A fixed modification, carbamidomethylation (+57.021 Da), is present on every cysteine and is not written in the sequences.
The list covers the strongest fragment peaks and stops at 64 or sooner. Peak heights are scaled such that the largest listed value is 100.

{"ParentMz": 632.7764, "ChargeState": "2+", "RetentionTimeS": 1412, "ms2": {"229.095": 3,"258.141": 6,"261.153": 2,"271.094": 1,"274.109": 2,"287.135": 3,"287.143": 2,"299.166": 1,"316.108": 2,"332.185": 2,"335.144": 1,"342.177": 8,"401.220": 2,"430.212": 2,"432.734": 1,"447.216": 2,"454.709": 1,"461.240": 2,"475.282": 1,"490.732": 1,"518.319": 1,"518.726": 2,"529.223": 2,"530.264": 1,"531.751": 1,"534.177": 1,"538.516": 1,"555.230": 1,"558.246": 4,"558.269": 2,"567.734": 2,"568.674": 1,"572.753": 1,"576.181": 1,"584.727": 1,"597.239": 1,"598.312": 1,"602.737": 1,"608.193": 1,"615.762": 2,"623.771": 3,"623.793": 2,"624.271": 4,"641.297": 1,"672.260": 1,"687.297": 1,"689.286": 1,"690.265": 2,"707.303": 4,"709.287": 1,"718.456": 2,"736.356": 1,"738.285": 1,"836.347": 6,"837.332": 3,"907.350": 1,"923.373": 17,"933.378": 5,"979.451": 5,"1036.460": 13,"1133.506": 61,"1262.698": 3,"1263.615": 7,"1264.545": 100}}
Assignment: MPLSEMEDANK
How sure: 0.99
Chemical formula: C51H85N13O20S2; Precursor error: -7.3 ppm; Matched intensity: 71%; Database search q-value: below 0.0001; Precursor neutral mass: 1263.538 Da; Order not shown by the fragments: N10-K11
Fragment ions:
m/z 261.15: y2+
m/z 447.22: y4+
m/z 707.30: y6+
m/z 836.35: y7+
m/z 923.37: y8+
m/z 1036.46: y9+
m/z 518.73: y9++
m/z 1133.51: y10+
m/z 558.27: b5+
m/z 689.29: b6+
m/z 933.38: b8+
m/z 558.25: y5-H2O+
m/z 690.27: y6-NH3+
m/z 530.26: a5+
m/z 623.77: prec-H2O++
m/z 624.27: prec-NH3++
m/z 1264.55: prec+
m/z 687.30: int PLSEME

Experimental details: Enzyme used for proteolysis: trypsin.